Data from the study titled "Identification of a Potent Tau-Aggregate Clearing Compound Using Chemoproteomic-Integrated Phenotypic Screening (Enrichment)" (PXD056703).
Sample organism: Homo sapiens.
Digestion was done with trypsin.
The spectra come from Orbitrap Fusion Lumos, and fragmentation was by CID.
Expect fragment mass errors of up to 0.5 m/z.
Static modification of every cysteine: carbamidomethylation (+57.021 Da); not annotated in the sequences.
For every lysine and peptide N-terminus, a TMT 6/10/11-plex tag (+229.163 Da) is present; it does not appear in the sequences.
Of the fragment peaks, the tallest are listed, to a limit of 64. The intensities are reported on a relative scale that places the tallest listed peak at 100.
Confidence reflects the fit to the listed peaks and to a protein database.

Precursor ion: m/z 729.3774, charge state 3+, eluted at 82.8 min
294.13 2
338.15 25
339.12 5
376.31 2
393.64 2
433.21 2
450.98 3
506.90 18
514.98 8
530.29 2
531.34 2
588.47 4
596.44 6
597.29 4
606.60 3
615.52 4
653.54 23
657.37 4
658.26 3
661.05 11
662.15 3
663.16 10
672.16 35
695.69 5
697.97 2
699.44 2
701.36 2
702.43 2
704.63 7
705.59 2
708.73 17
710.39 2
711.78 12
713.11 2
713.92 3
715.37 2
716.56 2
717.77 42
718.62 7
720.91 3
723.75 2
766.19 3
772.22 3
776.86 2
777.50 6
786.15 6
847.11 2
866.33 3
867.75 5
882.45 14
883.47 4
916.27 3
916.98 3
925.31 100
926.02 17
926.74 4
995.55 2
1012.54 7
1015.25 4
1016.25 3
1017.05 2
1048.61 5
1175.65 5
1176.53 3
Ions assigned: y2 +YR 338.15, y6 866.33, y7 +E 995.55, y10^2+ +EQY 708.73, b6^2+ 596.44, b7^2+ +E 661.05, b8^2+ +S 704.63, b9^2+ +Y 786.15, b11^2+ +YD 925.31, b4-H2O 882.45
Top candidate: KIAEQYESYYDYR (99%)
Theoretical neutral mass: 2185.1097 Da
Share of listed intensity explained: 38%
Source protein: Dedicator of cytokinesis protein 4 (DOCK4, Q8N1I0)
Protein's organism: Homo sapiens
Measured neutral mass: 2185.110 Da